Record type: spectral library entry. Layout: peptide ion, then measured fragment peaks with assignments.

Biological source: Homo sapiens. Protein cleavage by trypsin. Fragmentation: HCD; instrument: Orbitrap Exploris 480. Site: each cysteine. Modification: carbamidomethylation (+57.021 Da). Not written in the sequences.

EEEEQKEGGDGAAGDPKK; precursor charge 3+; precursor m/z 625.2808
110.071	12	?
129.066	17	GA internal
129.101	52	y1-H2O
130.086	12	y1-NH3
147.112	16	y1
195.076	12	?
200.102	9	GAA internal
209.103	14	?
213.086	18	DP internal
226.154	52	PK internal
231.096	32	a2
240.099	8	?
240.131	14	?
241.080	53	b2-H2O
259.092	22	b2
275.206	7	y2
280.140	20	?
297.164	8	?
329.187	7	?
346.208	16	?
370.126	14	b3-H2O
372.258	100	y3
408.196	29	?
417.242	37	?
479.232	33	?
499.163	7	b4-H2O
526.725	13	?
544.315	27	y5
590.306	8	?
597.287	10	?
615.350	37	y6
670.826	8	y14-NH3^2
686.385	7	y7
726.310	8	?
743.407	16	y8
808.378	9	y16^2
858.367	7	?
884.383	8	?
972.459	11	y11
1101.515	8	y12
How sure: 0.99

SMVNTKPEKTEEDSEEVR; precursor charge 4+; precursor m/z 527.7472
129.101	46	?
143.081	100	?
171.076	4	?
175.118	11	y1
188.102	4	NT-CO internal
191.084	57	a2
203.121	11	?
212.138	5	TK-H2O internal
214.118	11	VN internal
216.097	5	NT internal
219.079	18	b2
227.102	6	PE internal
230.149	12	TK internal
274.186	20	y2
315.165	5	VNT internal
355.196	8	KPE internal
403.228	12	y3
532.270	8	y4
597.612	7	y15^3
611.280	13	y10^2
619.301	21	y5
624.635	5	?
630.637	10	y16^3
715.324	12	y12-H2O^2
724.327	41	y12^2
734.325	15	y6
779.864	4	?
788.373	9	y13^2
829.358	5	?
838.898	6	y14^2
863.368	16	y7
868.380	4	?
887.408	4	y15-NH3^2
895.916	8	y15^2
896.424	10	y15^2 M+1
992.416	9	y8
1075.435	4	?
1093.450	15	y9
1221.555	5	y10
1447.649	9	y12
How sure: 0.99

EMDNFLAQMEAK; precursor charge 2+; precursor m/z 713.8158
120.080	31	Imm-F
129.101	26	y1-H2O
130.086	10	y1-NH3
136.075	15	?
147.112	26	y1
167.081	38	?
185.055	8	?
185.091	41	?
200.102	14	AQ internal
215.084	16	?
218.149	31	y2
230.076	31	DN internal
233.094	45	a2
243.079	30	b2-H2O
261.089	13	b2
313.187	10	LAQ internal
329.180	19	y3-H2O
332.124	21	MEA internal
347.190	18	y3
358.105	21	b3-H2O
377.144	12	DNF internal
427.126	20	?
444.152	11	?
460.182	10	AQME internal
472.144	15	b4-H2O
473.133	10	b4-NH3
478.232	29	y4
574.184	12	?
588.280	10	y5-H2O
589.266	16	y5-NH3
606.287	24	y5
619.211	35	b5-H2O
677.325	100	y6
687.286	9	?
790.408	62	y7
861.431	14	?
937.477	23	y8
975.522	11	?
1051.515	11	y9
1166.546	21	y10
How sure: 0.99

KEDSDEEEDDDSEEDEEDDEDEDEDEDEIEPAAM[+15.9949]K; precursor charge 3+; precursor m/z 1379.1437
129.102	6	y1-H2O
147.113	5	y1
217.081	5	SE internal
240.133	5	b2-H2O
245.076	17	ED internal
294.147	15	y2
356.106	7	?
360.102	8	EDD internal
365.183	14	y3
373.171	5	b3
374.115	8	?
387.168	5	PAAM[+15.9949] internal
469.275	28	y5-CH4SO
471.134	8	?
489.144	8	EEDD internal
533.273	100	y5
575.228	6	b5
580.305	9	?
586.162	7	?
598.314	6	y6-CH4SO
604.170	7	?
644.305	14	y6-H2O
662.314	29	y6
704.268	8	b6
715.197	6	?
733.214	7	?
775.394	8	y7
833.315	10	b7
834.306	5	?
848.241	5	?
904.439	5	y8
962.356	10	b8
1019.470	7	y9
1077.385	8	b9
1148.511	5	y10
1192.412	6	b10
1193.382	5	?
1263.551	7	y11
1307.435	9	b11
1507.616	5	y13
How sure: 0.99